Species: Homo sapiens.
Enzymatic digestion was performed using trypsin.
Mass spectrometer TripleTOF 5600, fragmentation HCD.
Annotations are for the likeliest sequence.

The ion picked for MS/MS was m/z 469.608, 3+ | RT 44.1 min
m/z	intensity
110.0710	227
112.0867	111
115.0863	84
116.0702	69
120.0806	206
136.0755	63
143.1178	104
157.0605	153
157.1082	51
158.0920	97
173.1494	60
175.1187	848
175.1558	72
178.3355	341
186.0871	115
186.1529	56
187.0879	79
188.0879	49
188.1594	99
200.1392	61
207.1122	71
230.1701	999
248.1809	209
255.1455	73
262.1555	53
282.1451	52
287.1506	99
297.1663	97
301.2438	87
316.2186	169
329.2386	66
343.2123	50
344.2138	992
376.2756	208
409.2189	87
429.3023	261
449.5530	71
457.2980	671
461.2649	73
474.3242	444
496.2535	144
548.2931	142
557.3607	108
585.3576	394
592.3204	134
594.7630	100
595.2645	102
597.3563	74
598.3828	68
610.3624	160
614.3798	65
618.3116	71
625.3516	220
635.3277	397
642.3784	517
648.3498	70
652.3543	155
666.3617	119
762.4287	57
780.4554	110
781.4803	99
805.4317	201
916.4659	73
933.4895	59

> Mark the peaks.
- 175.1187: y1 +R
- 652.3543: y5
- 344.2138: b1 +(+229.16)-N
- 457.2980: b2 +L
- 585.3576: b3 +Q
- 642.3784: b4 +G
- 157.1082: y1-H2O
- 158.0920: y1-NH3
- 461.2649: y3-NH3
- 548.2931: y4-NH3
- 635.3277: y5-NH3
- 805.4317: y7-NH3
- 933.4895: y8-NH3
- 625.3516: b4-NH3
- 316.2186: a1
- 429.3023: a2
- 557.3607: a3
- 614.3798: a4
- 186.0871: int. QG
- 112.0867: imm. R-NH3
- 120.0806: imm. F
- 230.1701: cleaved tag

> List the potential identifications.
(+229.16)-NLQGISSFRR
Match confidence: 0.99

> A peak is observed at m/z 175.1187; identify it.
The signal at m/z 175.1187 is annotated y1: the last residue (R), charge 1+.

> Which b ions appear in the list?
b1, b2, b3 and b4.

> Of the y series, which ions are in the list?
y1 and y5.

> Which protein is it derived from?
Collagen alpha-2(VI) chain (COL6A2, P12110), residues 121 to 130.